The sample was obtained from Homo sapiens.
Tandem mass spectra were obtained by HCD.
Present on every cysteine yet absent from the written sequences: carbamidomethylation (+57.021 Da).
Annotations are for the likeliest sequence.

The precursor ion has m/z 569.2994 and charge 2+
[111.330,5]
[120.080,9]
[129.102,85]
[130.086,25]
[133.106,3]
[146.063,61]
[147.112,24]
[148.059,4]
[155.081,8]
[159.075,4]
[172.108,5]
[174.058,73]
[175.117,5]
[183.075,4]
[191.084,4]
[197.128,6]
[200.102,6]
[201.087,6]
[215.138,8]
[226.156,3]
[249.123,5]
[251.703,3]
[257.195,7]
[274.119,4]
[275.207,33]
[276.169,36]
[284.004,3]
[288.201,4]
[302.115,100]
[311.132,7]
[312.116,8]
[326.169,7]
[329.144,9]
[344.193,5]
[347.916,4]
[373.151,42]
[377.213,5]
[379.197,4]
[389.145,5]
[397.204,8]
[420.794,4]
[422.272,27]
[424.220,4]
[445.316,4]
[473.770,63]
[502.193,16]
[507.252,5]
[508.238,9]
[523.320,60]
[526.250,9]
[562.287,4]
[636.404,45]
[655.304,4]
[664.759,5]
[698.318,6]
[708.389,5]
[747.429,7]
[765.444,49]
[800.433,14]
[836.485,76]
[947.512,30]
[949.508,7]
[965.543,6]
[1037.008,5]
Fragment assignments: 147.112 -> y1+ +K | 275.207 -> y2+ +K | 422.272 -> y3+ +F | 523.320 -> y4+ +T | 636.404 -> y5+ +I | 765.444 -> y6+ +E | 836.485 -> y7+ +A | 174.058 -> b1+ +[+42.0106]-M | 302.115 -> b2+ +Q | 373.151 -> b3+ +A | 502.193 -> b4+ +E | 129.102 -> y1-H2O+ | 130.086 -> y1-NH3+ | 257.195 -> y2-H2O+ | 747.429 -> y6-H2O+ | 947.512 -> y8-NH3+ | 473.770 -> y8-H2O++ | 698.318 -> b6-H2O+ | 146.063 -> a1+ | 274.119 -> a2+ | 172.108 -> int. QA-CO | 183.075 -> int. AE-H2O | 197.128 -> int. IT-H2O | 200.102 -> int. QA | 201.087 -> int. AE | 215.138 -> int. IT | 249.123 -> int. TF | 276.169 -> int. FK | 311.132 -> int. QAE-H2O | 329.144 -> int. QAE | 377.213 -> int. TFK | 120.080 -> immonium F
Best match: [+42.0106]-MQAEITFKK (0.99)
Formula: C51H84N12O15S; Calculated mass: 1136.5900 Da; Share of listed intensity explained: 84%; Source protein: MAM domain-containing protein 2 (MAMDC2, Q7Z304); Position in protein: 455-463; Measured neutral mass: 1136.584 Da